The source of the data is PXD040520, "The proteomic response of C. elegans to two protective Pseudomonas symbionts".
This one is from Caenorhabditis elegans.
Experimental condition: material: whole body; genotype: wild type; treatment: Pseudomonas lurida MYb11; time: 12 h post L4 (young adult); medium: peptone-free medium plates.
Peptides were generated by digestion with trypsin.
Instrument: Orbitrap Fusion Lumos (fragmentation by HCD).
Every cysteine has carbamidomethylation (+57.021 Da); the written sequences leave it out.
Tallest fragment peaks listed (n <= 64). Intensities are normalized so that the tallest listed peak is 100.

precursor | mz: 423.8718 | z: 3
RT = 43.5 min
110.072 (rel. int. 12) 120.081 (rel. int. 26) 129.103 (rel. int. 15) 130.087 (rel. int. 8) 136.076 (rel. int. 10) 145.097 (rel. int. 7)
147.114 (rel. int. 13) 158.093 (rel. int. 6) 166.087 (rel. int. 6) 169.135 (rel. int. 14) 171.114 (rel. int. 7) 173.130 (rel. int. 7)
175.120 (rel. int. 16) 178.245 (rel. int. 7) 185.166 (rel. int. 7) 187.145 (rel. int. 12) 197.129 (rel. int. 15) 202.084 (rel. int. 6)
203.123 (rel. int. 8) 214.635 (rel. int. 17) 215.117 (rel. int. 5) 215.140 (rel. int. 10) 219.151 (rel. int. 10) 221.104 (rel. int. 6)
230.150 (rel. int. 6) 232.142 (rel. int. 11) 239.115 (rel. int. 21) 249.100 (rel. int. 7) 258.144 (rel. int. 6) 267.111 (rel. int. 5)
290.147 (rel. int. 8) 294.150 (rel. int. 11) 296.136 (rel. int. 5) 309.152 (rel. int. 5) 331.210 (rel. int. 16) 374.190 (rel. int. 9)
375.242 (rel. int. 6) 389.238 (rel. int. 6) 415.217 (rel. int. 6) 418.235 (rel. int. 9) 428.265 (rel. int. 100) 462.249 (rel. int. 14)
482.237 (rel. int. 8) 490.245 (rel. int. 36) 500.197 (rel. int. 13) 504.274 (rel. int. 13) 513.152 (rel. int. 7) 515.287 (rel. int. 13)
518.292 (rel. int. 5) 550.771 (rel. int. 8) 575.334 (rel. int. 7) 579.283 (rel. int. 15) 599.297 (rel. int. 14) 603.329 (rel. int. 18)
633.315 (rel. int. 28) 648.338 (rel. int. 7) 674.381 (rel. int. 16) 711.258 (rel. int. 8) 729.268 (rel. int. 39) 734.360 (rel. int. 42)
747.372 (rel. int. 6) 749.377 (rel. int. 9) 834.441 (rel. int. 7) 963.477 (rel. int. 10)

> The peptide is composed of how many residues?
11 residues in total.

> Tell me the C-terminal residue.
Arginine, R.

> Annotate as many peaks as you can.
[(175.12, "y1"), (232.14, "y2"), (331.21, "y3"), (428.27, "y4"), (214.64, "y4++"), (239.12, "b2"), (500.20, "b4"), (729.27, "b6"), (158.09, "y1-NH3"), (215.12, "y2-NH3"), (221.10, "b2-H2O"), (711.26, "b6-H2O"), (110.07, "H immonium")]

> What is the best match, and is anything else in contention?
- HTTCNDLPVGR, 0.99

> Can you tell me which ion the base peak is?
m/z 428.265 is y4: the last 4 residues (PVGR), charge 1+.